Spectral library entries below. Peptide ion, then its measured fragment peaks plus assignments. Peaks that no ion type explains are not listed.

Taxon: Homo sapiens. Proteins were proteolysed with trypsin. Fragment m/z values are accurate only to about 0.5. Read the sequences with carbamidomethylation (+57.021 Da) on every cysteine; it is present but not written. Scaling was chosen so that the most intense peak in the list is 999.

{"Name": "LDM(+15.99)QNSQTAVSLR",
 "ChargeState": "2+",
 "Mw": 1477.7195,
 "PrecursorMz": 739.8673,
 "mzs": [375.12, 730.60, 1104.38, 625.71, 474.31, 861.43, 646.45, 545.45, 975.49, 1103.38, 376.31, 1105.40, 774.62, 1304.77, 862.48, 976.41, 988.29, 1287.54, 475.36, 288.06],
 "intensities": [999, 960, 872, 533, 433, 414, 385, 348, 298, 293, 194, 190, 138, 124, 113, 101, 97, 96, 89, 88],
 "ann": ["y(3)", "precursor-H2O++", "b(10)", "y(11)++", "y(4)", "y(8)", "y(6)", "y(5)", "y(9)", "y(10)", "y(3) 13C", "b(10) 13C", "y(7)", "b(12)", "y(8) 13C", "y(9) 13C", "b(9)-NH3", "b(12)-NH3", "y(4) 13C", "y(2)"]}
Posterior probability: 99%

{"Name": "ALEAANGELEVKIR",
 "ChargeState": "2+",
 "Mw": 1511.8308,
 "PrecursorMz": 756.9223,
 "mzs": [1057.54, 943.51, 748.03, 665.01, 600.45, 1128.59, 1058.58, 515.32, 1129.65, 644.39, 944.54, 565.05, 886.55, 1199.66, 721.51, 416.33, 529.40, 1040.55, 1200.71, 1338.65, 887.61, 288.16, 385.30, 1339.58, 516.39],
 "intensities": [999, 887, 878, 869, 751, 672, 642, 501, 419, 370, 359, 284, 282, 266, 250, 229, 197, 178, 174, 157, 146, 136, 134, 119, 116],
 "ann": ["y(9)", "y(8)", "precursor-H2O++", "y(12)++", "y(11)++", "y(10)", "y(9) 13C", "y(4)", "y(10) 13C", "y(5)", "y(8) 13C", "y(10)++", "y(7)", "y(11)", "y(13)++", "y(3)", "y(9)++", "y(9)-NH3", "y(11) 13C", "b(13)", "y(7) 13C", "y(2)", "b(4)", "b(13) 13C", "y(4) 13C"]}
Posterior probability: 99%